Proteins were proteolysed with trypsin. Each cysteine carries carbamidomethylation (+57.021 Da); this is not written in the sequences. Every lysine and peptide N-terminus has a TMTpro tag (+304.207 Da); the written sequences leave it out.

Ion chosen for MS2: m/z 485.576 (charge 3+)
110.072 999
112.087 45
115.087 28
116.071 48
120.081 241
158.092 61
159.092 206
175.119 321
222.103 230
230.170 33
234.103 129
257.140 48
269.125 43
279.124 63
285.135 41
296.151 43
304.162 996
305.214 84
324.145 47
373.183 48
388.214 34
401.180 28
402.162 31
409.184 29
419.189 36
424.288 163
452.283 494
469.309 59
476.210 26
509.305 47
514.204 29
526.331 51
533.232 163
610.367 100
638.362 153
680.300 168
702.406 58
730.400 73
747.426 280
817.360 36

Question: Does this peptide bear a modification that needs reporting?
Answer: Yes. The peptide carries the following: deamidation on N7.

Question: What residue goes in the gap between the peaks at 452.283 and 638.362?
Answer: The gap is 186.079, which matches tryptophan (W), residue mass 186.079.

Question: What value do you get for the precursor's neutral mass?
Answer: Taking the proton mass 1.00728 off the m/z and then multiplying by 3 gives 1453.706 Da.

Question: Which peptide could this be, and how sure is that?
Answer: FWHFGGN[Deamidated]ER, 99%

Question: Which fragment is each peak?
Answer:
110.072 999 immonium H
112.087 45 immonium R-NH3
115.087 28 unassigned
116.071 48 unassigned
120.081 241 immonium F
158.092 61 y1-NH3+
159.092 206 immonium W
175.119 321 y1+
222.103 230 unassigned
230.170 33 unassigned
234.103 129 unassigned
257.140 48 internal HF-CO
269.125 43 unassigned
279.124 63 unassigned
285.135 41 internal HF
296.151 43 internal WH-CO
304.162 996 y2+
305.214 84 tag ion
324.145 47 internal WH
373.183 48 unassigned
388.214 34 b3++
401.180 28 y3-H2O+
402.162 31 y3-NH3+
409.184 29 y7++
419.189 36 y3+
424.288 163 a1+
452.283 494 b1+
469.309 59 unassigned
476.210 26 y4+
509.305 47 unassigned
514.204 29 unassigned
526.331 51 unassigned
533.232 163 y5+
610.367 100 a2+
638.362 153 b2+
680.300 168 y6+
702.406 58 unassigned
730.400 73 unassigned
747.426 280 a3+
817.360 36 y7+

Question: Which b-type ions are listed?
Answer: b1, b2 and b3.

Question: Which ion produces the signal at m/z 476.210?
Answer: m/z 476.210 is assigned as y4+, that is, the last 4 residues (GNER), charge 1+.

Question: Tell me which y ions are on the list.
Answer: y1, y2, y3, y4, y5, y6 and y7.

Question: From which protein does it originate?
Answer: Glycine N-acyltransferase (GLYAT, Q6IB77), residues 184 to 192.